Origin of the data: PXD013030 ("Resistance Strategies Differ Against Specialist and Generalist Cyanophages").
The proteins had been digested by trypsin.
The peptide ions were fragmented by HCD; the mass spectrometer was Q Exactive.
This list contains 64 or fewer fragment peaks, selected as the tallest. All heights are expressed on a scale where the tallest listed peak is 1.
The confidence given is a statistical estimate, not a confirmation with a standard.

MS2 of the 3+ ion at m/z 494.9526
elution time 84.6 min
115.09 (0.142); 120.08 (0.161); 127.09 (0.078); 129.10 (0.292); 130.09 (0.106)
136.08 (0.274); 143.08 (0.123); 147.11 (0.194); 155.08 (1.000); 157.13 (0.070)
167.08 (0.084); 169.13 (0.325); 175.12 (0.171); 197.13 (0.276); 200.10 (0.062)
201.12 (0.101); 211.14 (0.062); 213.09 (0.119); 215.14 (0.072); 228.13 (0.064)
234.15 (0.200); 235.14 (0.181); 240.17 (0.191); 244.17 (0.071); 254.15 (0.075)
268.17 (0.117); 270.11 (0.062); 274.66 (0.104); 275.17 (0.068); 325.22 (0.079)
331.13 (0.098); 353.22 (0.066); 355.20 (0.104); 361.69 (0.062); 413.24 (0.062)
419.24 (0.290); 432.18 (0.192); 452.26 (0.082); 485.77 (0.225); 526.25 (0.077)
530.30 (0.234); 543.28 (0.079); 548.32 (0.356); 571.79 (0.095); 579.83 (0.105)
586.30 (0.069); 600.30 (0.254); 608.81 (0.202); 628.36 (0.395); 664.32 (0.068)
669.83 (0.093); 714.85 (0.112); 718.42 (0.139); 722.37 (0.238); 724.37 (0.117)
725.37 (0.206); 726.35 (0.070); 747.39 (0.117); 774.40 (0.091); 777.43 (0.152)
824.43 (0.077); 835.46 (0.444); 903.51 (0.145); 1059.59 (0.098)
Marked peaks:
* 175.12 = y1
* 718.42 = y6
* 903.51 = y8
* 452.26 = y8²⁺
* 1059.59 = y10
* 530.30 = y10²⁺
* 579.83 = y11²⁺
* 628.36 = y12²⁺
* 419.24 = y12³⁺
* 228.13 = b3
Hits:
  GGIPVGVGQGTTVK(+57.02)R | 35%
Measured neutral mass: 1481.836 Da